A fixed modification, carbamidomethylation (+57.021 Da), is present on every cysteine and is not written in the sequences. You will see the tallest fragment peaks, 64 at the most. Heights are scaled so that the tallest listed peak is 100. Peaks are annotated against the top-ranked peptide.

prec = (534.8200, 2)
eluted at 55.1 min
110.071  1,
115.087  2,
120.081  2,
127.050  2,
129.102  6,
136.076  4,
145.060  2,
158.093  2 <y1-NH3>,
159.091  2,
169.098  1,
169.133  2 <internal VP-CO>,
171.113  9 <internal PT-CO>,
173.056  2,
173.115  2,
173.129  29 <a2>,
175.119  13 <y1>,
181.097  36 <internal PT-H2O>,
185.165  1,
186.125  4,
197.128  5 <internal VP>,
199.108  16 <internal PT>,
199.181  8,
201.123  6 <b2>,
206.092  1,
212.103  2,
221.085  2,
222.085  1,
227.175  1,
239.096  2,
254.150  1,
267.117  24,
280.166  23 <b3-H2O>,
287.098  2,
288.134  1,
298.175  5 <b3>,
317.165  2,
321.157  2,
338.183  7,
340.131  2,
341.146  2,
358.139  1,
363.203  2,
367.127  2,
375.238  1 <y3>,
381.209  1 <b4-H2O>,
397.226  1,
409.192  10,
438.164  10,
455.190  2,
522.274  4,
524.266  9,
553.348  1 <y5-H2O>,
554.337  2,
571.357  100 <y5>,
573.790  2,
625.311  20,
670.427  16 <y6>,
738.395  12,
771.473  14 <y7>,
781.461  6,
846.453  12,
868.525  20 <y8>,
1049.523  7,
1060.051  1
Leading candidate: SLPTVPVLSR
Match confidence: fairly high, 90%
Calculated monoisotopic mass: 1067.6339 Da
Share of listed intensity explained: 61%
From protein: Basal cell adhesion molecule (BCAM, P50895)
Protein positions: 427-436
Observed mass: 1067.625 Da

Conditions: The analysed material came from Homo sapiens. How were the ions fragmented? By HCD.